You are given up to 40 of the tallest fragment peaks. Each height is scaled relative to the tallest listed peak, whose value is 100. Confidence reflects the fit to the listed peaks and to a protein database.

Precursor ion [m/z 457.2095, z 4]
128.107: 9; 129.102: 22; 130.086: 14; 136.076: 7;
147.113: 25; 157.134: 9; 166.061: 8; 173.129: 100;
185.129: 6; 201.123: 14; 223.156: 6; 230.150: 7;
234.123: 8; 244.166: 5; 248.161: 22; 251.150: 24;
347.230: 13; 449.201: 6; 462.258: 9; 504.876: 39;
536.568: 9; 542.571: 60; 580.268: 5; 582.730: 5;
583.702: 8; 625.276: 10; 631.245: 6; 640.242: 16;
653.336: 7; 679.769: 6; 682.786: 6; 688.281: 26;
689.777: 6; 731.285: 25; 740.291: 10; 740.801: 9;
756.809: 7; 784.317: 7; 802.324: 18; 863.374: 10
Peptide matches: {"SILHNC[+57.0215]THGNDDDVTK": "very strong, 99%"}
PTMs: carbamidomethylation on C6
Share of listed intensity explained: 70%
Bonds covered: 10 of 15
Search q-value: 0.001
Organism: Saccharomyces cerevisiae
Observed mass: 1824.809 Da
Peak identities: {"147.113": "y1", "248.161": "y2", "347.230": "y3", "462.258": "y4", "863.374": "y8", "688.281": "y12^2", "756.809": "y13^2", "504.876": "y13^3", "542.571": "y14^3", "580.268": "y15^3", "201.123": "b2", "625.276": "b11^2", "682.786": "b12^2", "129.102": "y1-18", "130.086": "y1-17", "230.150": "y2-18", "679.769": "y12-17^2", "173.129": "a2", "223.156": "internal LH-28", "251.150": "internal LH"}

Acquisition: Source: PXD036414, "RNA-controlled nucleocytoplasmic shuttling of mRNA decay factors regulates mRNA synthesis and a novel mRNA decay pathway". Sample from Saccharomyces cerevisiae. The sample: treatment: anti-FLAG pull-down (bait Xrn1-FLAG); extract: SDS-PAGE in-gel tryptic digest. Digested with trypsin. Data were collected with HCD fragmentation on Q Exactive.